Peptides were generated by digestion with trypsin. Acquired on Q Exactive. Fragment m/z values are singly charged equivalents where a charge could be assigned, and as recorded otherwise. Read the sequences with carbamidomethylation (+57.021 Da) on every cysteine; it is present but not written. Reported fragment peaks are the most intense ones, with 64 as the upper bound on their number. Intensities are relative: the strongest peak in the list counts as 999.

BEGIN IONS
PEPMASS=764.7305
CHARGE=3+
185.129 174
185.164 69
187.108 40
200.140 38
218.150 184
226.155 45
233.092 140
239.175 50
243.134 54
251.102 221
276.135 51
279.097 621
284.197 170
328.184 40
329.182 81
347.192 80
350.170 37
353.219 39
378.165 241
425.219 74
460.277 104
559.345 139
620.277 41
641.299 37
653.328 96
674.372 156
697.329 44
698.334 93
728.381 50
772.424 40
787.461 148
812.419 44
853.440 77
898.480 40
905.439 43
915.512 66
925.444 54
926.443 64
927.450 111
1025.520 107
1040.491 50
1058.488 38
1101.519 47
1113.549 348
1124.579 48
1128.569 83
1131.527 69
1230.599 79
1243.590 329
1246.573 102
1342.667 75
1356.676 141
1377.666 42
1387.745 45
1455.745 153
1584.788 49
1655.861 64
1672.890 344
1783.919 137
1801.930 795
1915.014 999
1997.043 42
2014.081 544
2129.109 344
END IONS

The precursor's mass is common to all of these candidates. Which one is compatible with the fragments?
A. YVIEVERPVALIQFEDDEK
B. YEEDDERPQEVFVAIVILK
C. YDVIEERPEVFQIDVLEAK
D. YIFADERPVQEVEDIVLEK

Answer: C

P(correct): 99%
Fragment annotation: 218.150 = y2, 347.192 = y3, 460.277 = y4, 559.345 = y5, 674.372 = y6, 787.461 = y7, 915.512 = y8, 1387.745 = y12, 772.424 = y13++, 1672.890 = y14, 1801.930 = y15, 1915.014 = y16, 2014.081 = y17, 2129.109 = y18, 279.097 = b2, 378.165 = b3, 905.439 = b7, 1131.527 = b9, 1230.599 = b10, 1377.666 = b11, 200.140 = y2-H2O, 329.182 = y3-H2O, 898.480 = y8-NH3, 1655.861 = y14-NH3, 1783.919 = y15-H2O, 1997.043 = y17-NH3, 251.102 = a2, 350.170 = a3, 243.134 = int(IE), 276.135 = int(FQ), 328.184 = int(DVI)